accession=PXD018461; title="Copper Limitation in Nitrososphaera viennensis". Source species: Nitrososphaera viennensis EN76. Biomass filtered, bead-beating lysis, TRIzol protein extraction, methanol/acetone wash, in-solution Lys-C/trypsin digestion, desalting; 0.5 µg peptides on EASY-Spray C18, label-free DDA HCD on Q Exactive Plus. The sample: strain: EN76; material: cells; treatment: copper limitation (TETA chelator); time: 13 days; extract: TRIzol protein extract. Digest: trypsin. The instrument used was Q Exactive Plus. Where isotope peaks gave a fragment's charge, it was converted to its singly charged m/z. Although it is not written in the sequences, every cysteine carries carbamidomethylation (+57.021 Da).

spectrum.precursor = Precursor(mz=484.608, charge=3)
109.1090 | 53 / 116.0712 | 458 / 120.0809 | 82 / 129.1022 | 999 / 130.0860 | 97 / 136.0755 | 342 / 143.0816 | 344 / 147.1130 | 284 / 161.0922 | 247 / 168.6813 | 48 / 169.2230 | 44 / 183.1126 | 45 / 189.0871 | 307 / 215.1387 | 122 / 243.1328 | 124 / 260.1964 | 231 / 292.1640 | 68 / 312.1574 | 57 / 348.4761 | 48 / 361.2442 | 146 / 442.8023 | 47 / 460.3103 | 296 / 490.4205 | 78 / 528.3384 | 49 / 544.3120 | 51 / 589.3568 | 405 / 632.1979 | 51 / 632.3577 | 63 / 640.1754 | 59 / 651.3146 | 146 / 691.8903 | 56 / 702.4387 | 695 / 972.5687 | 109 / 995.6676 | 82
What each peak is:
ion	m/z
y1	147.1130
y2	260.1964
y3	361.2442
y4	460.3103
y5	589.3568
y6	702.4387
y9	972.5687
y11(2+)	632.3577
b2	189.0871
b6	651.3146
y1-H2O	129.1022
y1-NH3	130.0860
a2	161.0922
int. TL	215.1387
int. LE	243.1328
int. YK	292.1640
Imm-Y	136.0755
Peptide call: STYKNGVLEVTLK 99%
PTMs: none; Monoisotopic mass: 1450.8031 Da; Intensity explained: 74%; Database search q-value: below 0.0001; Protein match: Heat shock protein Hsp20 (hsp20-4, A0A060HNB5); Protein positions: 167-179; Stretches of unproven order: S1-T2, Y3-K4, N5-G6